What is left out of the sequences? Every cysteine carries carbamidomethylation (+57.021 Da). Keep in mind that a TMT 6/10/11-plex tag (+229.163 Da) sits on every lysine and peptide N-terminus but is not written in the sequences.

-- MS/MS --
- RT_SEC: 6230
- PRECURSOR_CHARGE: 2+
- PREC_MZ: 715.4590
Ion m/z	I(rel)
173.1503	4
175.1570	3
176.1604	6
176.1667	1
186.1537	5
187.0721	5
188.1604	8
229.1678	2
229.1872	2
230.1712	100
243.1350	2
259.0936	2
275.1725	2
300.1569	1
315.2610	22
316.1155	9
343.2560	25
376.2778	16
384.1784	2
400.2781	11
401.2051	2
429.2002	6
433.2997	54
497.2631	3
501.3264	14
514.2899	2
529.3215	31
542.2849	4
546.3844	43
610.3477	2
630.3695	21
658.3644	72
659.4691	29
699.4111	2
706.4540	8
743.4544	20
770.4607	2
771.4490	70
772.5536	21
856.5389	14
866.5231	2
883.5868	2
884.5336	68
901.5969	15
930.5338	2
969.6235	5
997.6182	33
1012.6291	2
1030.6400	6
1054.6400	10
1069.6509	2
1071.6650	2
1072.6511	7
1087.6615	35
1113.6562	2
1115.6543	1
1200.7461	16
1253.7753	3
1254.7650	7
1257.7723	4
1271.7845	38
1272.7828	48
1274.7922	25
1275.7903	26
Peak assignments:
ion	m/z
int GE	187.0721
intact tag	230.1712
int EL	243.1350
int EE	259.0936
a1	315.2610
int GEE	316.1155
b1	343.2560
y1	376.2778
b2	400.2781
int GEEL	429.2002
y2	433.2997
a3	501.3264
b3	529.3215
y3	546.3844
a4	630.3695
b4	658.3644
y4	659.4691
p-H2O²⁺	706.4540
a5	743.4544
b5	771.4490
y5	772.5536
a6	856.5389
b6-H2O	866.5231
y6-H2O	883.5868
b6	884.5336
y6	901.5969
a7	969.6235
b7	997.6182
y7-H2O	1012.6291
y7	1030.6400
b8	1054.6400
y8-H2O	1069.6509
y8	1087.6615
Best match: LGEELLLGK [99%]
Monoisotopic mass: 1428.8958 Da
Precursor mass error: +5.4 ppm
Intensity explained: 77%
Cleavages seen: 8 of 8
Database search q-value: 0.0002
From protein: Ribonuclease 3 (rnc, B8FRR9)

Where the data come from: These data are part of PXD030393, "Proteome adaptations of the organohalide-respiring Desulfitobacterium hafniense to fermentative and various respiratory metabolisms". Origin (species): Desulfitobacterium hafniense DCB-2. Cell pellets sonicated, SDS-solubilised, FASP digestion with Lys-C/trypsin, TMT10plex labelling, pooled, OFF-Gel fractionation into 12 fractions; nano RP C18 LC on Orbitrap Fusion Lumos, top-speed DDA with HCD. The sample: strain: DCB-2; material: cells; extract: OFF-Gel peptide fraction; fraction: 02. Peptides were generated by digestion with trypsin. Fragment spectra were generated by HCD and measured on Orbitrap Fusion Lumos.